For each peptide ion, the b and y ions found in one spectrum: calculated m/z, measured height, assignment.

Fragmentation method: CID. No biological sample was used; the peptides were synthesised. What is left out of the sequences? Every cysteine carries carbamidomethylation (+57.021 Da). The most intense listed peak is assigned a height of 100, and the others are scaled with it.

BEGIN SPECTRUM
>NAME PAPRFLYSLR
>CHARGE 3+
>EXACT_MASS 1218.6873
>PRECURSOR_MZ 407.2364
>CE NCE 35
mass/charge      height         Ion
    526.306         100      y8(2+)
    561.825           8      y9(2+)
    169.097           5          b2
    538.298           2          y4
    375.235           2          y3
    341.705           1      b6(2+)
    423.237           1      b7(2+)
    682.404           1          b6
    477.780           1      y7(2+)
    175.119           1          y1
    798.451           1          y6
    269.653           1      y4(2+)
    211.629           1      b4(2+)
    288.203           1          y2
    285.163           1      b5(2+)
    651.382           1          y5
    569.319           1          b5
    466.753           1      b8(2+)
    188.121           1      y3(2+)
    422.251           1          b4
    326.195           1      y5(2+)
    845.467           1          b7
    932.499           1          b8
    266.150           1          b3
    144.605           1      y2(2+)
END SPECTRUM

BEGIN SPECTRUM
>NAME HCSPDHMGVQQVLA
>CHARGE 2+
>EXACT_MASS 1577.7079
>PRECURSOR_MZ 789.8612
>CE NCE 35
mass/charge      height         Ion
    745.337         100     b13(2+)
    688.795          96     b12(2+)
    639.261          35     b11(2+)
   1021.398          10          b9
    865.308           7          b7
    734.267           6          b6
   1149.456           6         b10
   1281.626           6         y12
   1194.594           4         y11
    575.232           4     b10(2+)
    982.514           3          y9
    597.209           3          b5
    298.097           3          b2
    721.332           3     y13(2+)
    714.414           3          y7
    657.393           2          y6
    922.329           2          b8
    845.455           2          y8
   1441.656           1         y13
    385.129           1          b3
    558.325           1          y5
    430.266           1          y4
   1277.515           1         b11
    549.274           1     y10(2+)
   1376.583           1         b12
    511.203           1      b9(2+)
    641.316           1     y12(2+)
   1097.541           1         y10
    302.207           1          y3
    482.182           1          b4
    433.158           1      b7(2+)
END SPECTRUM

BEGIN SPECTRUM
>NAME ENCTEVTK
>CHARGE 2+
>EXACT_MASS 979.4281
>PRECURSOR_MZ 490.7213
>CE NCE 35
mass/charge      height         Ion
    476.271         100          y4
    347.229          65          y3
    248.160          60          y2
    577.319          44          y5
    369.179          37      y6(2+)
    737.350          23          y6
    147.113          13          y1
    426.200          13      y7(2+)
    834.330           8          b7
    505.171           7          b4
    404.123           6          b3
    634.214           5          b5
    733.282           5          b6
    244.093           3          b2
    289.163           1      y5(2+)
END SPECTRUM

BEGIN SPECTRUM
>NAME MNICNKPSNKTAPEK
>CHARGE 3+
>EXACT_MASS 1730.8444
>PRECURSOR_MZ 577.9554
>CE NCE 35
mass/charge      height         Ion
    687.346         100     y12(2+)
    743.888          83     y13(2+)
    545.293          63          y5
    793.377          43     b14(2+)
    800.909          41     y14(2+)
    486.261          30      y9(2+)
    550.309          29     y10(2+)
    246.091          23          b2
    519.205          18          b4
    607.330          17     y11(2+)
    673.388          14          y6
    728.855          14     b13(2+)
    971.516          11          y9
    373.208          10          y3
    787.431          10          y7
    359.175          10          b3
    444.245           9          y4
    644.810           9     b11(2+)
    680.329           8     b12(2+)
    473.218           7      b8(2+)
    276.155           7          y2
    633.248           6          b5
    761.343           6          b6
    394.219           6      y7(2+)
    594.287           6     b10(2+)
    273.150           6      y5(2+)
    429.702           6      b7(2+)
    187.108           4      y3(2+)
    337.198           3      y6(2+)
    874.463           2          y8
    858.396           1          b7
   1059.471           1          b9
    381.175           1      b6(2+)
   1213.654           1         y11
   1099.611           1         y10
    945.428           1          b8
END SPECTRUM

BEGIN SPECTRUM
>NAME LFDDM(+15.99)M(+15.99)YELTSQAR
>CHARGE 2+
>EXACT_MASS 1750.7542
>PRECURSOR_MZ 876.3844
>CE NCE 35
mass/charge      height         Ion
    562.294         100          y5
    675.378          81          y6
    804.421          70          y7
    461.247          70          y4
    967.484          59          y8
   1114.520          31          y9
    746.308          29     y12(2+)
   1190.474          27          b9
    819.842          26     y13(2+)
   1491.609          26         y12
   1077.390          25          b8
   1261.555          22         y10
   1291.522          16         b10
   1376.582          15         y11
    631.281          14     y10(2+)
    948.348          13          b7
    374.215          13          y3
    688.795          11     y11(2+)
    491.214          10          b4
    785.284           9          b6
   1577.650           7         b13
    638.249           6          b5
    376.187           5          b3
   1506.613           5         b12
   1378.554           4         b11
    261.160           3          b2
    246.156           2          y2
    557.763           1      y9(2+)
   1638.677           1         y13
    484.246           1      y8(2+)
END SPECTRUM

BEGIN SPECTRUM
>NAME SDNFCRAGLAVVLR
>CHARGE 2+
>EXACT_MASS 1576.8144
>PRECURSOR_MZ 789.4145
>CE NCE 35
mass/charge      height         Ion
    688.385         100     y12(2+)
    780.309          11          b6
    798.520           6          y8
    727.482           5          y7
   1403.710           5         b13
   1290.626           3         b12
    557.377           3          y5
    557.829           3     y10(2+)
   1191.557           3         b11
   1092.489           2         b10
    631.364           2     y11(2+)
    596.282           2     b11(2+)
   1375.763           1         y12
    670.461           1          y6
   1021.452           1          b9
    546.748           1     b10(2+)
    486.340           1          y4
    387.271           1          y3
    624.208           1          b5
    745.898           1     y13(2+)
    288.203           1          y2
    477.814           1      y9(2+)
    464.178           1          b4
    317.109           1          b3
    851.346           1          b7
    511.230           1      b9(2+)
    645.817           1     b12(2+)
    908.368           1          b8
    702.359           1     b13(2+)
    426.177           1      b7(2+)
    954.621           1          y9
   1114.651           1         y10
   1261.720           1         y11
    454.688           1      b8(2+)
    364.245           1      y7(2+)
END SPECTRUM

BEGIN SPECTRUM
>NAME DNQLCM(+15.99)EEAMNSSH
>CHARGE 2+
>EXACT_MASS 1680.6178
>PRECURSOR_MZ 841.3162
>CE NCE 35
mass/charge      height         Ion
   1211.413         100         y10
    646.261          67          y6
    575.224          50          y5
    775.304          48          y7
    726.781          47     y12(2+)
   1324.497          45         y11
    444.184          42          y4
   1051.382          36          y9
   1238.449          35         b10
    904.346          30          y8
   1107.408          26          b9
    471.220          24          b4
    783.803          22     y13(2+)
   1036.371          22          b8
    778.286          21          b6
    358.136          20          b3
    330.141          18          y3
   1352.492          16         b11
    907.328          13          b7
    631.250          12          b5
   1439.524           6         b12
    606.210           5     y10(2+)
   1526.556           5         b13
    243.109           2          y2
   1452.555           1         y12
    526.195           1      y9(2+)
    388.156           1      y7(2+)
END SPECTRUM

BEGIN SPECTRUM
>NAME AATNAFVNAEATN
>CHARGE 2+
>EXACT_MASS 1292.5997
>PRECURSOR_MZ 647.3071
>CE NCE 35
mass/charge      height         Ion
    619.268         100          y6
    675.346          87          b7
    576.278          45          b6
    718.337          37          y7
   1161.553          26         b12
    989.469          25         b10
    429.209          23          b5
    865.405          22          y8
    789.389          18          b8
   1060.506          17         b11
    860.426          16          b9
    434.188          10          y4
    505.225          10          y5
    305.146           7          y3
    936.442           4          y9
   1050.485           4         y10
    244.129           3          b3
    234.108           3          y2
    358.172           2          b4
END SPECTRUM

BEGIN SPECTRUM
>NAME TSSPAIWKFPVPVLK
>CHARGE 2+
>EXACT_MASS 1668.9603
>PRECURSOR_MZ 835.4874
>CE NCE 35
mass/charge      height         Ion
    697.932         100     y12(2+)
   1113.682          92          y9
    799.508          65          y7
    927.603          47          y8
    456.318          46          y4
   1214.657          45         b11
    741.448          44     y13(2+)
    652.439          34          y6
   1018.536          21          b9
   1226.766          13         y10
    743.372          13          b7
   1410.778           9         b13
    557.293           9          b6
    557.345           9      y9(2+)
   1394.856           6         y12
   1523.862           6         b14
    762.435           6     b14(2+)
    613.887           6     y10(2+)
    784.964           5     y14(2+)
    260.197           5          y2
   1115.588           5         b10
    871.467           5          b8
    444.209           4          b5
    656.358           4     b12(2+)
    555.386           4          y5
   1297.803           3         y11
    705.893           3     b13(2+)
    649.405           3     y11(2+)
    359.265           1          y3
    558.298           1     b10(2+)
   1311.710           1         b12
   1481.888           1         y13
    464.305           1      y8(2+)
    373.172           1          b4
    276.119           1          b3
    436.237           1      b8(2+)
    400.257           1      y7(2+)
   1568.920           1         y14
END SPECTRUM

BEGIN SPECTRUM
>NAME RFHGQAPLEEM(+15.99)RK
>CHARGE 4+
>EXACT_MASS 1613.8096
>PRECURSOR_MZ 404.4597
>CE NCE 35
mass/charge      height         Ion
    313.662         100      b5(2+)
    495.258          89      y8(2+)
    518.770          86      b9(2+)
    587.798          67     y10(2+)
    441.236          60          b3
    290.150          45      y4(2+)
    454.248          44      b8(2+)
    225.628          38      y3(2+)
    697.353          34          b6
    583.291          26     b10(2+)
    304.177          24          b2
    249.632          24      b4(2+)
    579.292          22          y4
    450.249          20          y3
    498.257          17          b4
    438.208          16     b11(3+)
    626.316          14          b5
    397.706          14      b7(2+)
    306.829          13      y7(3+)
    559.287          13      y9(2+)
    490.242          12     b12(3+)
    708.334          12          y5
    193.769          11      y4(3+)
    346.182           7      b9(3+)
    411.213           7      y6(2+)
    354.671           6      y5(2+)
    392.201           5     y10(3+)
    303.168           5      b8(3+)
    303.214           5          y2
    918.471           3          y7
    147.113           3          y1
    656.327           3     y11(2+)
    656.809           3     b11(2+)
    152.111           2      y2(2+)
    821.419           2          y6
    330.508           1      y8(3+)
    265.473           1      b7(3+)
    907.490           1          b8
    989.508           1          y8
    734.859           1     b12(2+)
    274.478           1      y6(3+)
    166.757           1      b4(3+)
    233.122           1      b6(3+)
    794.406           1          b7
   1036.532           1          b9
    209.443           1      b5(3+)
    729.862           1     y12(2+)
   1174.589           1         y10
   1165.575           1         b10
END SPECTRUM

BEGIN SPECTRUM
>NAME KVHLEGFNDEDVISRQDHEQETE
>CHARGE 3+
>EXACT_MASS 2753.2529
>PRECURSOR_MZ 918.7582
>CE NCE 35
mass/charge      height         Ion
    870.439         100     b15(2+)
   1195.523          68     y20(2+)
   1074.459          61     y18(2+)
   1138.981          59     y19(2+)
    991.982          57     b17(2+)
   1125.033          57     b19(2+)
    793.358          39     y13(2+)
   1264.052          31     y21(2+)
    735.845          28     y12(2+)
    772.311          23          y6
   1040.516          14          b9
    607.356          14          b5
   1284.585          13         b11
   1258.529          13         y10
    692.331          12     b12(2+)
   1015.396          11          y8
    934.469          11     b16(2+)
    478.314          10          b4
   1313.586           9     y22(2+)
    642.796           9     b11(2+)
    887.338           8          y7
   1189.062           7     b20(2+)
    972.414           7     y16(2+)
    365.230           6          b3
    506.209           6          y4
    629.768           5     y10(2+)
   1169.559           5         b10
   1171.497           5          y9
    686.310           5     y11(2+)
    635.252           4          y5
    811.446           4          b7
   1371.614           4         y11
   1383.654           4         b12
    378.151           3          y3
    748.873           3     b13(2+)
    925.489           3          b8
   1045.948           3     y17(2+)
   1496.738           3         b13
    664.378           3          b6
   1470.682           2         y12
    463.248           2      b8(2+)
    585.283           2     b10(2+)
    586.252           2      y9(2+)
    792.389           1     b14(2+)
    520.762           1      b9(2+)
   1585.709           1         y13
    508.202           1      y8(2+)
   1714.751           1         y14
    444.173           1      y7(2+)
   1739.871           1         b15
   1982.957           1         b17
    304.182           1      b5(2+)
   1583.770           1         b14
    406.227           1      b7(2+)
   1867.930           1         b16
   1829.778           1         y15
END SPECTRUM

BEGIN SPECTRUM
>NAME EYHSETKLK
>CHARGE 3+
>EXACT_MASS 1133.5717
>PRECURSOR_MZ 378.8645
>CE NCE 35
mass/charge      height         Ion
    260.197         100          y2
    494.740          46      b8(2+)
    421.740          24      y7(2+)
    147.113          23          y1
    503.272          18      y8(2+)
    293.113          11          b2
    245.173           8      y4(2+)
    489.340           7          y4
    259.106           6      b4(2+)
    353.211           6      y6(2+)
    323.627           3      b5(2+)
    388.292           2          y3
    517.204           1          b4
    215.590           1      b3(2+)
    618.382           1          y5
    842.473           1          y7
    646.247           1          b5
    747.294           1          b6
    705.414           1          y6
END SPECTRUM

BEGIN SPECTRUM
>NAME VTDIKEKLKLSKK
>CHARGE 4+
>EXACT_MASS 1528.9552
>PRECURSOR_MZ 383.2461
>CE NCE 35
mass/charge      height         Ion
    477.636         100     y12(3+)
    405.611          78     y10(3+)
    443.954          36     y11(3+)
    475.324           8          y4
    316.150           7          b3
    461.957           4     b12(3+)
    487.324           4      y8(2+)
    201.123           3          b2
    607.913           3     y10(2+)
    551.371           3      y9(2+)
    147.113           1          y1
    367.917           1      y9(3+)
    358.755           1      y6(2+)
    238.166           1      y4(2+)
    422.803           1      y7(2+)
    528.327           1      b9(2+)
    352.553           1      b9(3+)
    138.108           1      y2(2+)
    419.259           1     b11(3+)
    325.218           1      y8(3+)
    302.213           1      y5(2+)
    603.419           1          y5
    407.737           1      b7(2+)
    716.503           1          y6
    272.160           1      b7(3+)
    282.204           1      y7(3+)
    279.168           1      b5(2+)
    275.208           1          y2
    665.427           1     y11(2+)
    628.385           1     b11(2+)
    390.248           1     b10(3+)
    686.372           1          b6
    239.506           1      y6(3+)
    557.329           1          b5
    814.467           1          b7
    973.640           1          y8
    692.432           1     b12(2+)
    844.598           1          y7
    159.113           1      y4(3+)
    927.551           1          b8
END SPECTRUM